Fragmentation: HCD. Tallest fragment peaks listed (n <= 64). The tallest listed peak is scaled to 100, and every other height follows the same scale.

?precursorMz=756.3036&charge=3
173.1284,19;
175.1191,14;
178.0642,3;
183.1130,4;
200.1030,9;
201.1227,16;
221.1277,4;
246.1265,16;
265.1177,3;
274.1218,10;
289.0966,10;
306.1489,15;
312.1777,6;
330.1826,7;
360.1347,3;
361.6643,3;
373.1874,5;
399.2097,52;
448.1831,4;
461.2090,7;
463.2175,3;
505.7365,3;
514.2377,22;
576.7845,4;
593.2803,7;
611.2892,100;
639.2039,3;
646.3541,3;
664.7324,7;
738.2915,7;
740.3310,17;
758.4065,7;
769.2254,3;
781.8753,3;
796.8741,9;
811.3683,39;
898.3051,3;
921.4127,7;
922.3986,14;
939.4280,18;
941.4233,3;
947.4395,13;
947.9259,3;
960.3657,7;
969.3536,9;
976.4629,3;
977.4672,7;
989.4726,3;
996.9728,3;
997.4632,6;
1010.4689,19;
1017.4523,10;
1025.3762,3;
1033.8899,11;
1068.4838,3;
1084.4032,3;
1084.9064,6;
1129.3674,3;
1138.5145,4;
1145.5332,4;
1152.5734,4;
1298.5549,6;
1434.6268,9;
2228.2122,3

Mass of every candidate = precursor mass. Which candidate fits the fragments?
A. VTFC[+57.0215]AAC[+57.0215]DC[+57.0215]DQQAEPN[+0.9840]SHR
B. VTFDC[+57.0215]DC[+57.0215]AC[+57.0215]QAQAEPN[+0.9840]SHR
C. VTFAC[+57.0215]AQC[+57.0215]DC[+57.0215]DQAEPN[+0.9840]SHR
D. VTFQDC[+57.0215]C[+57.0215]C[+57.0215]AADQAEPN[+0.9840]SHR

It is B, VTFDC[+57.0215]DC[+57.0215]AC[+57.0215]QAQAEPN[+0.9840]SHR. Matches (b and y ions) = 13 for A, 21 for B, 13 for C and 13 for D.

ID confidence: firm
Peak labels: a2 at 173.1284 | y1 at 175.1191 | b2-H2O at 183.1130 | internal QA at 200.1030 | b2 at 201.1227 | internal C[+57.0215]Q at 289.0966 | y5 2+ at 306.1489 | y2 at 312.1777 | b3-H2O at 330.1826 | internal AC[+57.0215]Q at 360.1347 | y6-H2O 2+ at 361.6643 | y3 at 399.2097 | y8-H2O 2+ at 461.2090 | b4 at 463.2175 | y9 2+ at 505.7365 | y4 at 514.2377 | y5-H2O at 593.2803 | y5 at 611.2892 | y6 at 740.3310 | y7 at 811.3683 | b7 at 898.3051 | y8-H2O at 921.4127 | y8-NH3 at 922.3986 | y8 at 939.4280 | y16 2+ at 960.3657 | b8 at 969.3536 | y9 at 1010.4689 | y17-NH3 2+ at 1025.3762 | y17 2+ at 1033.8899 | y18 2+ at 1084.4032 | y18 2+ isotope at 1084.9064 | b9 at 1129.3674 | y10 at 1138.5145 | y11 at 1298.5549